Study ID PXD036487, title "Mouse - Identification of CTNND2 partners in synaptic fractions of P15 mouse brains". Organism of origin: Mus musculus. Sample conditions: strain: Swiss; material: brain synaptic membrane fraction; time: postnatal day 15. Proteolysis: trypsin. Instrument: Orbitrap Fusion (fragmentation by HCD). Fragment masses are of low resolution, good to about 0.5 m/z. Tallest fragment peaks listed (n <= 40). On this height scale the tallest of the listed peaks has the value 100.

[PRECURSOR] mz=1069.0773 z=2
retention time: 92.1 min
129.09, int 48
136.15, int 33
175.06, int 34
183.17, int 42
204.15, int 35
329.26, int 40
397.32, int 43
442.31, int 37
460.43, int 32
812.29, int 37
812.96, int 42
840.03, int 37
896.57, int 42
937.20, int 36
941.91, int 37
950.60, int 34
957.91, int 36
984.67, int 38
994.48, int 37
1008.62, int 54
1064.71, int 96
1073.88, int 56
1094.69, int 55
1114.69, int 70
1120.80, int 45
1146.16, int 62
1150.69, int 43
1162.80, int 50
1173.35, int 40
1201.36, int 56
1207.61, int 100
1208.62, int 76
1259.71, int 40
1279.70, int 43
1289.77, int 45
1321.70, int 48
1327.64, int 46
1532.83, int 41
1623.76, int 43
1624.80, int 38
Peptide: TVQLYGPTYFAPVINQVAR [90%]
Calculated monoisotopic mass: 2136.1368 Da
Precursor mass error: +1.5 ppm
Share of listed intensity explained: 18%
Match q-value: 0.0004
Source protein: Copine-9 (Cpne9, Q1RLL3)
Location: 396-414
Measured neutral mass: 2136.140 Da
Order not shown by the fragments: T1-Q3, G6-Y9, F10-A11, P12-A18
Assignments: 136.15 [Y immonium]; 175.06 [y1+]; 183.17 [b2-H2O+]; 329.26 [b3+]; 442.31 [b4+]; 896.57 [y8+]; 1114.69 [y10+]; 1532.83 [y14+]